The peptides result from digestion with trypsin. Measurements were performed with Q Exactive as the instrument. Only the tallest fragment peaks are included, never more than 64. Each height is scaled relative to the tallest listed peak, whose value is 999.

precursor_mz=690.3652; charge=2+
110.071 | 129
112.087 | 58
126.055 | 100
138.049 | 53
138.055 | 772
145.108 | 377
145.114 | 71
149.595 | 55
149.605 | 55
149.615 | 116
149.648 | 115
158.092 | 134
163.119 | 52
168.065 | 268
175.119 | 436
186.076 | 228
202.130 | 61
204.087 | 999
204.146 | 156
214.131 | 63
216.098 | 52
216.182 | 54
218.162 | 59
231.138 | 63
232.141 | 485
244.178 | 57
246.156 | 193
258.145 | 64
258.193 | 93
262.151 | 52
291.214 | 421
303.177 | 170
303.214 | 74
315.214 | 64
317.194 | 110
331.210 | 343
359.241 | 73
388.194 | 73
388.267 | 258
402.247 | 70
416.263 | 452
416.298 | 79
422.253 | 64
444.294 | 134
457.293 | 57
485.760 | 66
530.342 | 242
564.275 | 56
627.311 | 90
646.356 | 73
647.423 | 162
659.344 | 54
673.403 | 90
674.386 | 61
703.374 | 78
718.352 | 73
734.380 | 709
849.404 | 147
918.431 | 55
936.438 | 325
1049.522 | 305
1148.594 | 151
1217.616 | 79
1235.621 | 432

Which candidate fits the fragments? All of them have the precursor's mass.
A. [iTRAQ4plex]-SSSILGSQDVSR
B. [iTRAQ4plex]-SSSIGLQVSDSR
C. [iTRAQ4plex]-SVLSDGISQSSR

Option C, [iTRAQ4plex]-SVLSDGISQSSR. Matching b and y ions: 4 for A, 4 for B and 13 for C.

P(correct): 99%
Fragment annotation:
  112.087 immonium R-NH3
  145.108 whole tag
  158.092 y1-NH3
  175.119 y1
  204.146 a1
  232.141 b1
  258.145 GIS internal
  262.151 y2
  303.214 a2
  331.210 b2
  416.298 a3
  444.294 b3
  564.275 y5
  646.356 b5
  659.344 y6-H2O
  703.374 b6
  734.380 y7
  849.404 y8
  918.431 y9-H2O
  936.438 y9
  1049.522 y10
  1148.594 y11